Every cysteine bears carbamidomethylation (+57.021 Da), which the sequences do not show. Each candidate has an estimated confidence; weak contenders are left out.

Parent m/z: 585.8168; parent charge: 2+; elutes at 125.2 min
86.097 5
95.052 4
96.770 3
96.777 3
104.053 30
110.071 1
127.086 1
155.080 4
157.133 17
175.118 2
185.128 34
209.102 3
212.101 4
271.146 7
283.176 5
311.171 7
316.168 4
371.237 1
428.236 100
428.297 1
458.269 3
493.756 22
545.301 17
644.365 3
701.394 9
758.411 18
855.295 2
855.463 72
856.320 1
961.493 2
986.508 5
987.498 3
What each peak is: 175.118: y1 +R, 371.237: y3 +PV, 458.269: y4 +S, 545.301: y5 +S, 644.365: y6 +V, 701.394: y7 +G, 758.411: y8 +G, 855.463: y9 +P, 428.236: y9++, 986.508: y10 +M, 493.756: y10++, 185.128: b2 +AL, 316.168: b3 +M, 157.133: a2, 127.086: internal PG-CO, 155.080: internal PG, 212.101: internal PGG, 311.171: internal PGGV, 86.097: imm(L/I), 104.053: imm(M)
Leading candidate: ALMPGGVSSPVR - very high, 99%
PTMs: none | Formula: C50H87N15O15S | Explained intensity: 91% | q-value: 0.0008 | Measured neutral mass: 1169.619 Da

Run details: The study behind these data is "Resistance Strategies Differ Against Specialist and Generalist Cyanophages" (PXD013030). Recorded for this sample: organism: Synechococcus; treatment: cyanophage infection. The protease used was trypsin. Setup: Q Exactive, HCD.